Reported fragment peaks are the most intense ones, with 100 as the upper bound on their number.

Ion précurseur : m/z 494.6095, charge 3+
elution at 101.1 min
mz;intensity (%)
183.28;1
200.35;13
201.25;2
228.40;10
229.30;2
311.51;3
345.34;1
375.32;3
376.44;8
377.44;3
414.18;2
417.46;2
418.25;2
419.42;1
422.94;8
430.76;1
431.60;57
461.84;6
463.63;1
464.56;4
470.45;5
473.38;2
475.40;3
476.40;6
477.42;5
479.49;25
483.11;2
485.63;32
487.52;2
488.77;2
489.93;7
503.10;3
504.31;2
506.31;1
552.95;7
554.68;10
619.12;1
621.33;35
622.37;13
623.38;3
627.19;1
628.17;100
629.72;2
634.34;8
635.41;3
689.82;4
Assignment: NIFEK(+229.16)PFMAR
Confidence in the match: 99%
Not ruled out: nothing close
Modifications: a TMT 6/10/11-plex tag on K5; Error: +0.2 ppm; Share of listed intensity explained: 61%; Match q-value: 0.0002; Neutral mass: 1480.807 Da; Residues whose order the peaks leave open: N1-I2, P6-R10
Interpreted peaks:
a2: 200.35
b2 or y2-H2O: 228.40
y5²⁺: 311.51
b3: 375.32
b5²⁺: 431.60
y6²⁺: 489.93
y7²⁺: 554.68
y5: 621.33
y5+i: 622.37
y8²⁺: 628.17

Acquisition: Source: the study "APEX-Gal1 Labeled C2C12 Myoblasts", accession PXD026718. The sample derives from Mus musculus. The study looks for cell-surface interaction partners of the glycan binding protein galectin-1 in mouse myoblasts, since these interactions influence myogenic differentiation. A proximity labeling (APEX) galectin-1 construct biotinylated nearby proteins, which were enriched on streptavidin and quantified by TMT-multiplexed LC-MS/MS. Conditions of this sample: strain: C2C12; material: myoblast cells; treatment: APEX-galectin-1 proximity labeling; extract: streptavidin enrichment of biotinylated proteins. Digestion: trypsin. Instrument: Orbitrap Fusion, CID. Fragments were measured at unit resolution, so match them within 0.5 m/z.